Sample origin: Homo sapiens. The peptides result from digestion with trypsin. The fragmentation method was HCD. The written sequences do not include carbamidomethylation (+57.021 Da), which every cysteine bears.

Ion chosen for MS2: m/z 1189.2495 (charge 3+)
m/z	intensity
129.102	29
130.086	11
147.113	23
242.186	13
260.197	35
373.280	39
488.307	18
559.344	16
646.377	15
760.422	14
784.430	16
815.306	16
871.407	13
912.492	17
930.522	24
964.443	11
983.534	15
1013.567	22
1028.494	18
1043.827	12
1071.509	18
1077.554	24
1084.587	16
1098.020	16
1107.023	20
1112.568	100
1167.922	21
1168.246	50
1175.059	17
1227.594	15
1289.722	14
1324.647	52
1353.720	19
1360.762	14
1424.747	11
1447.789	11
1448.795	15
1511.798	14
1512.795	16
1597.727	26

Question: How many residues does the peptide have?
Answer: It has 32 residues.

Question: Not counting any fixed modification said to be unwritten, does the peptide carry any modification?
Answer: Yes. Present: oxidation on M23.

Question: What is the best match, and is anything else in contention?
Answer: LKQREEQAEPDGTEEADKSAYLM[Oxidation]GLNSADLLK
Confidence: high, 99%

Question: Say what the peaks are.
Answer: 147.113 = y1, 260.197 = y2, 373.280 = y3, 488.307 = y4, 559.344 = y5, 646.377 = y6, 760.422 = y7, 930.522 = y9, 1077.554 = y10, 1353.720 = y12, 1424.747 = y13, 1227.594 = y23^2+, 242.186 = b2, 784.430 = b6, 912.492 = b7, 983.534 = b8, 1112.568 = b9, 1324.647 = b11, 1071.509 = b19^2+, 1107.023 = b20^2+, 129.102 = y1-H2O, 130.086 = y1-NH3, 1013.567 = y10-CH4SO, 1098.020 = b20-H2O^2+, 1167.922 = precursor-CH4SO^3+

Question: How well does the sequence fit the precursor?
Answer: The theoretical value, m/z 1189.2491, yields a relative error of +0.4 ppm.

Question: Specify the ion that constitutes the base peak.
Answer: The peak at m/z 1112.568 is the ion b9, which here means the first 9 residues (LKQREEQAE), charge 1+.